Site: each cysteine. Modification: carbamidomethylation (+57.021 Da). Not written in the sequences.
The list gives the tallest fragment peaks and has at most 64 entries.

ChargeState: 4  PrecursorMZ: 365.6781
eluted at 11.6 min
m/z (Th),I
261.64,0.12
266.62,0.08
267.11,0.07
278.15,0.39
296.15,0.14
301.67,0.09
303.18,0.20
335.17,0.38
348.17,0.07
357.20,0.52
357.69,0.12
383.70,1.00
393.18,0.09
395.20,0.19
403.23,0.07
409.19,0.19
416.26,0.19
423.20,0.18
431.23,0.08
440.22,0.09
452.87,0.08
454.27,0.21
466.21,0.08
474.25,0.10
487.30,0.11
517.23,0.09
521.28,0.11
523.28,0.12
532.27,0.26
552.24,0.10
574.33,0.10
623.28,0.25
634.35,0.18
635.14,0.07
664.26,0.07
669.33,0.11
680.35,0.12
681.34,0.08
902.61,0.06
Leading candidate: AAEHGLDPHEVER
Probability correct: 90%
Mods: none
Calculated monoisotopic mass: 1458.6852 Da
Share of listed intensity explained: 32%
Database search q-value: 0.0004
Source protein: Bifunctional chorismate mutase/prephenate dehydratase (pheA, Q1D7F3)
Residues: 63-75
Species: Myxococcus xanthus
Residues whose order the peaks leave open: A1-G5, L6-D7, V11-R13
What each peak is:
* 335.17 = y5^2+
* 383.70 = y6^2+
* 403.23 = y3
* 423.20 = int(HGLD)
* 466.21 = b5
* 532.27 = y4
* 669.33 = y5

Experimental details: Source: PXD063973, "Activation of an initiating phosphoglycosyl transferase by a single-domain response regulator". The specimen is from Myxococcus xanthus DK 1622. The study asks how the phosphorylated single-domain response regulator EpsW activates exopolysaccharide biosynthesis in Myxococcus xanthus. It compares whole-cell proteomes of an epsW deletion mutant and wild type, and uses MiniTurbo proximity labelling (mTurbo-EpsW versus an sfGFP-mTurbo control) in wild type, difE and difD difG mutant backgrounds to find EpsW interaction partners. Conditions of this sample: strain: DK1622 background; material: cells. The proteins had been digested by trypsin. Tandem mass spectra were obtained on Orbitrap Exploris 480 by means of HCD fragmentation.